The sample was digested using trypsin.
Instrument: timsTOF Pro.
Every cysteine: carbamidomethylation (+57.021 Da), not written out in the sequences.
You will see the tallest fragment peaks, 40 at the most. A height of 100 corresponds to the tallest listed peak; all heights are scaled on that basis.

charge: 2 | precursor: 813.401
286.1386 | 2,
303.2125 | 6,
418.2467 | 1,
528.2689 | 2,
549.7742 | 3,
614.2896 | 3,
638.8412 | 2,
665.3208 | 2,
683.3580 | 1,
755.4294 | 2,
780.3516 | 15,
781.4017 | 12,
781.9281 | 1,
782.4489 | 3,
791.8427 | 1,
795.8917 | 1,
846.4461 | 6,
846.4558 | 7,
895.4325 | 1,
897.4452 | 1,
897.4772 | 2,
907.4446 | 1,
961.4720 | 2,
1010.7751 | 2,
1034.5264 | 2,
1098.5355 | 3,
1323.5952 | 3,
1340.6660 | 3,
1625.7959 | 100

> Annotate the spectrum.
b3 (286.1386) | y2 (303.2125) | y3 (418.2467) | b5 (528.2689) | y9(2+) (549.7742) | y10(2+) (614.2896) | b6 (665.3208) | b7 (780.3516) | precursor-CH4SO(2+) (781.4017) | y7-CH4SO (782.4489) | y7 (846.4461) | y8-CH4SO (897.4772) | y8 (961.4720) | y9 (1098.5355) | b12 (1323.5952) | y11 (1340.6660) | precursor (1625.7959)

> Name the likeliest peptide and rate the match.
1. GEVLEHDPM(ox)ALDKR (99%)